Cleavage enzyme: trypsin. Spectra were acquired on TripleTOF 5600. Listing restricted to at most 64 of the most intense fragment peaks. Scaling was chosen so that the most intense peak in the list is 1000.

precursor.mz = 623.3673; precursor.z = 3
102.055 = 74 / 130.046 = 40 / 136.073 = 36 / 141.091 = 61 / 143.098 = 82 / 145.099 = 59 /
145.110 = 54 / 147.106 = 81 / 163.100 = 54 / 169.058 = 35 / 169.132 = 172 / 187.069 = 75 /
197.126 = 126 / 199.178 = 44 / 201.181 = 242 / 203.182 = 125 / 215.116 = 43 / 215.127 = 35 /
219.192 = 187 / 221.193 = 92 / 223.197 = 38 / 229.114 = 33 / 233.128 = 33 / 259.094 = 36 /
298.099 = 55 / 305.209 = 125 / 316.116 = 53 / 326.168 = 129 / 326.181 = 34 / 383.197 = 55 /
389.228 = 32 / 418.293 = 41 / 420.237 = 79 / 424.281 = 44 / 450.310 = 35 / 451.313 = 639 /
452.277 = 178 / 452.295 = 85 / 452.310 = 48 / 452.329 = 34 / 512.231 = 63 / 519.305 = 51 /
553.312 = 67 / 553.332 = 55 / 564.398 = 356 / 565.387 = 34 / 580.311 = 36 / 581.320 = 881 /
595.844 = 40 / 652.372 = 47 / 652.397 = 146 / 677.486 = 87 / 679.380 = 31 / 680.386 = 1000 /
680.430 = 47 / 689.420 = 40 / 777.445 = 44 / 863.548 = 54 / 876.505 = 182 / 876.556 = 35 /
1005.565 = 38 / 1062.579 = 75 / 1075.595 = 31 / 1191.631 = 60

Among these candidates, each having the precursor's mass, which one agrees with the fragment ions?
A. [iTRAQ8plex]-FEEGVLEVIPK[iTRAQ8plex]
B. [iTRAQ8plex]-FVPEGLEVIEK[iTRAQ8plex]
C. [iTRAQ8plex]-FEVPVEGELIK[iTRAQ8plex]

C, namely [iTRAQ8plex]-FEVPVEGELIK[iTRAQ8plex].

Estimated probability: 0.99
Peak labels: y1 (451.313); y2 (564.398); y3 (677.486); y5 (863.548); b1 (452.277); b2 (581.320); b3 (680.386); b4 (777.445); b5 (876.505); b6 (1005.565); b7 (1062.579); b8 (1191.631); a1 (424.281); a2 (553.332); a3 (652.397); int. VP-CO (169.132); int. EG (187.069); int. VP (197.126); int. EVP (326.168); int. PVEGE (512.231); immonium E (102.055); tag ion (305.209)